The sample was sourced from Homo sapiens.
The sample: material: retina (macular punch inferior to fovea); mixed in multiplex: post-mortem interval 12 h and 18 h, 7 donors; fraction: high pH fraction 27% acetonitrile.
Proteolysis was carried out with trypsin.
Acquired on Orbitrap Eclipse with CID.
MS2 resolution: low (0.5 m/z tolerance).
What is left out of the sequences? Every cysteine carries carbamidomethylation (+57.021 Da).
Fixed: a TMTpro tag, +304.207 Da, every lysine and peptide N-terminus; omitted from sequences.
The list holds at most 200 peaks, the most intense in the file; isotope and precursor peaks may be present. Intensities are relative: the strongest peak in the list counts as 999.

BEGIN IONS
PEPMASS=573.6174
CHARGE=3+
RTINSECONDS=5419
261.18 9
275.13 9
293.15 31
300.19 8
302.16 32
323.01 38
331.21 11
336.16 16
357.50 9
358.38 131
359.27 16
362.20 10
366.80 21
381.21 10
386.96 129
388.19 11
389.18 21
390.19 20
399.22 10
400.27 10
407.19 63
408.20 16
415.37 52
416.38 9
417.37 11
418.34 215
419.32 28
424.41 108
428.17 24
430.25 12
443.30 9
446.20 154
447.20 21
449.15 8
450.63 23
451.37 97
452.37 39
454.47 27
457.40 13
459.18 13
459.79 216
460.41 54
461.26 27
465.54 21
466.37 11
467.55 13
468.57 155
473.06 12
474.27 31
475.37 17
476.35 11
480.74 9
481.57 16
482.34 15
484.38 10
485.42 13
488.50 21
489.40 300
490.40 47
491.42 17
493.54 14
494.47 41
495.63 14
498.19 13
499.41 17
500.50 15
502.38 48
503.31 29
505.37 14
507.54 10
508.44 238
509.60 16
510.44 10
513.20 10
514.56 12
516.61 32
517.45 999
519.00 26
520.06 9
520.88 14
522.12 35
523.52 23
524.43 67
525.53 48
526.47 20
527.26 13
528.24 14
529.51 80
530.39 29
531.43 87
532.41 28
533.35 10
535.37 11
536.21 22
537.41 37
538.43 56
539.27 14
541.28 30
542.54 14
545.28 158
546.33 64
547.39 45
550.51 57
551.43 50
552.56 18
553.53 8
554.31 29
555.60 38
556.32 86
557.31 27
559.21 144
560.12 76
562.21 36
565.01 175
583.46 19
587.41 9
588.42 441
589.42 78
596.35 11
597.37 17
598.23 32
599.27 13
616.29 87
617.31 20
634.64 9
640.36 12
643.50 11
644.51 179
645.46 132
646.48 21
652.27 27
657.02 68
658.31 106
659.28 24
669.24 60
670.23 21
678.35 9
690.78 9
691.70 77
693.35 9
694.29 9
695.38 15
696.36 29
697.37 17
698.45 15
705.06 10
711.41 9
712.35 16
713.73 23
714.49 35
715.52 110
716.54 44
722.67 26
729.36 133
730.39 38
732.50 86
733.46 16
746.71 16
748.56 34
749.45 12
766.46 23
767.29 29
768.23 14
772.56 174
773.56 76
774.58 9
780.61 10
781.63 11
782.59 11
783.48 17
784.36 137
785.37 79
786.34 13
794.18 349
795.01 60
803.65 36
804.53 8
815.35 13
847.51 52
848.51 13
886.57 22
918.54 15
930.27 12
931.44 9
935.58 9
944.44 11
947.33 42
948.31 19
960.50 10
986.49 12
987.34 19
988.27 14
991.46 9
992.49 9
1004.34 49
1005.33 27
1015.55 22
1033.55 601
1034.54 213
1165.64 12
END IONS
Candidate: LLLAGYDDFNCN, probability 90%
Calculated monoisotopic mass: 1717.8306 Da | Error: -0.1 ppm | Backbone bonds with an ion: 11 of 11 | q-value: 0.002 | Observed mass: 1717.830 Da | Termini: one end was not made by the enzyme | Residues the ladder does not order: none
Peak labels: 293.15 = y2; 358.38 = b4 2+; 386.96 = b5 2+; 389.18 = y3-H2O; 407.19 = y3; 408.20 = y3 isotope; 418.34 = b1; 419.32 = b1 isotope; 468.57 = b6 2+; 531.43 = b2; 532.41 = b2 isotope; 536.21 = y4-H2O; 554.31 = y4; 644.51 = b3; 652.27 = y5-NH3; 669.24 = y5; 670.23 = y5 isotope; 715.52 = b4; 716.54 = b4 isotope; 772.56 = b5; 773.56 = b5 isotope; 784.36 = y6; 785.37 = y6 isotope; 794.18 = b11 2+; 947.33 = y7; 948.31 = y7 isotope; 1004.34 = y8; 1005.33 = y8 isotope